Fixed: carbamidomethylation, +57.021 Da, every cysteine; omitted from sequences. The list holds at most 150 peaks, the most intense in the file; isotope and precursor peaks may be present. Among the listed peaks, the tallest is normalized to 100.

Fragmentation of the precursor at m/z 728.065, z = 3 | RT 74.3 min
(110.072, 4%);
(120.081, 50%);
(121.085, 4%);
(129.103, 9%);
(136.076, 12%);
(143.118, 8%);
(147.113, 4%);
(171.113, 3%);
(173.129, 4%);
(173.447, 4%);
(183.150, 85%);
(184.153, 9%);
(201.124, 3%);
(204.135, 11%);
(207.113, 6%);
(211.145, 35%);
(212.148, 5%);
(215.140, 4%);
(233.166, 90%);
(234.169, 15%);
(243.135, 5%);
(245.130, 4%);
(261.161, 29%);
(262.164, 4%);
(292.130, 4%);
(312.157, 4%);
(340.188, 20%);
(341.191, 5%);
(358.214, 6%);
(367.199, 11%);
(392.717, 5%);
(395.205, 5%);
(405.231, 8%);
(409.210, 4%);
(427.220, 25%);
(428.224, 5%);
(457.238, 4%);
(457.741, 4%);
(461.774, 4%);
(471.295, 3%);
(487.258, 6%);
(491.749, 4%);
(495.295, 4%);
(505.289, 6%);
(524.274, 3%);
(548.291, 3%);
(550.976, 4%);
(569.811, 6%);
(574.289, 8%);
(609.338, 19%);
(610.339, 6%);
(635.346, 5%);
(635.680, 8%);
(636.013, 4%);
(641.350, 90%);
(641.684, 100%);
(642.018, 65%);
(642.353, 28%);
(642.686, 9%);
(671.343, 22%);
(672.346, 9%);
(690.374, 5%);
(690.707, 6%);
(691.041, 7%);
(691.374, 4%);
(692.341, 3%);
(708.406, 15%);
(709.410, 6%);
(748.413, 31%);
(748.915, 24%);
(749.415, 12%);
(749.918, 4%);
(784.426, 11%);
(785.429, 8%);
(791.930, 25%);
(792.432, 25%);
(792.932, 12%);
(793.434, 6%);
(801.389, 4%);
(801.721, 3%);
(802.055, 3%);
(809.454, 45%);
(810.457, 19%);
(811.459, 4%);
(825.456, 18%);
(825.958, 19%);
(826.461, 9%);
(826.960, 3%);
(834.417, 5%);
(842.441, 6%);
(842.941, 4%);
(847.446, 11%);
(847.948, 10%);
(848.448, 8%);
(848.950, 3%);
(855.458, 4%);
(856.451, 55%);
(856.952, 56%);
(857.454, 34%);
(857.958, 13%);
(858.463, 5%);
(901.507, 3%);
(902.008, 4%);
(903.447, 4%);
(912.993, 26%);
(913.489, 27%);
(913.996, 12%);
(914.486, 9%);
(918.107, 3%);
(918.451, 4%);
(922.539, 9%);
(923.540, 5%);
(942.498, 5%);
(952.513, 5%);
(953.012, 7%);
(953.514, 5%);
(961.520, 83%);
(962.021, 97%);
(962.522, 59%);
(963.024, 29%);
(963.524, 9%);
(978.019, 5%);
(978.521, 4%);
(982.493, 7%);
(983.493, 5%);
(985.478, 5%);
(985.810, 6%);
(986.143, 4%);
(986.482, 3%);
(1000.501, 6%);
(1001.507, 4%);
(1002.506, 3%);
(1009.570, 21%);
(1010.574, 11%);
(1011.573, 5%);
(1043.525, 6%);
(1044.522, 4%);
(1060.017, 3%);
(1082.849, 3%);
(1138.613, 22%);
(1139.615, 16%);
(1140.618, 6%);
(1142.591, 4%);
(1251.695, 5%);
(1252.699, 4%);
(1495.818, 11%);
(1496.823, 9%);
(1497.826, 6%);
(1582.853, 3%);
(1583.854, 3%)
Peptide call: IFPIESPFIESITVNKYGK, 99%
Elemental formula: C104H160N22O29
Calculated mass: 2181.1722 Da
Intensity explained: 86%
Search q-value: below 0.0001
Neutral mass: 2181.173 Da
Order not fixed by the main ion series: none
Peak annotations:
imm F	120.08
imm F iso1	121.09
y1-H2O	129.10
imm Y	136.08
y1	147.11
int SI-CO	173.13
int PI-CO	183.15
int PI-CO iso1	184.15
int SI	201.12
y2	204.14
int PI	211.15
int PI iso1	212.15
int IT	215.14
a2	233.17
a2 iso1	234.17
int IE	243.14
int FP	245.13
b2	261.16
b2 iso1	262.16
int PIE	340.19
int PIE iso1	341.19
b3	358.21
y3	367.20
y7(2+)	405.23
int PIES	427.22
int PIES iso1	428.22
y8(2+)	461.77
b4	471.30
int FPIE	487.26
y4	495.30
y9(2+)	505.29
int PIESP	524.27
y10(2+)	569.81
int PFIES	574.29
y5	609.34
y5 iso1	610.34
y17(3+)	641.35
y17(3+) iso1	641.68
y17(3+) iso2	642.02
y17(3+) iso3	642.35
int PIESPF	671.34
int PIESPF iso1	672.35
y18(3+)	690.37
y18(3+) iso1	690.71
y18(3+) iso2	691.04
y18(3+) iso3	691.37
y6	708.41
y6 iso1	709.41
y13(2+)	748.41
y13(2+) iso1	748.92
y13(2+) iso2	749.42
y13(2+) iso3	749.92
b7	784.43
b7 iso1	785.43
y14(2+)	791.93
y14(2+) iso1	792.43
y14(2+) iso2	792.93
y14(2+) iso3	793.43
y7	809.45
y7 iso1	810.46
y7 iso2	811.46
y15-H2O(2+)	847.45
y15-H2O(2+) iso1	847.95
y15-H2O(2+) iso2	848.45
y15-H2O(2+) iso3	848.95
y15(2+)	856.45
y15(2+) iso1	856.95
y15(2+) iso2	857.45
y15(2+) iso3	857.96
y16(2+)	912.99
y16(2+) iso1	913.49
y16(2+) iso2	914.00
y8	922.54
y8 iso1	923.54
y17-H2O(2+)	952.51
y17-NH3(2+)	953.01
y17-NH3(2+) iso1	953.51
y17(2+)	961.52
y17(2+) iso1	962.02
y17(2+) iso2	962.52
y17(2+) iso3	963.02
y9	1009.57
y9 iso1	1010.57
y9 iso2	1011.57
y10	1138.61
y10 iso1	1139.62
y10 iso2	1140.62
y11	1251.70
y11 iso1	1252.70
y13	1495.82
y13 iso1	1496.82
y13 iso2	1497.83
y14	1582.85
y14 iso1	1583.85

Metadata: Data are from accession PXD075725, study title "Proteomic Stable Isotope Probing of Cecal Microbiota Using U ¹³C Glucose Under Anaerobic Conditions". Recorded for this sample: organism: mouse cecal microbiota; treatment: 100% U-13C glucose labelling; medium: deoxygenated M9 medium with 0.3 g/L sodium thioglycolate; setting: anaerobic incubation. The enzyme used for digestion was trypsin. Fragmentation was carried out by HCD, with Orbitrap Fusion Lumos as the instrument.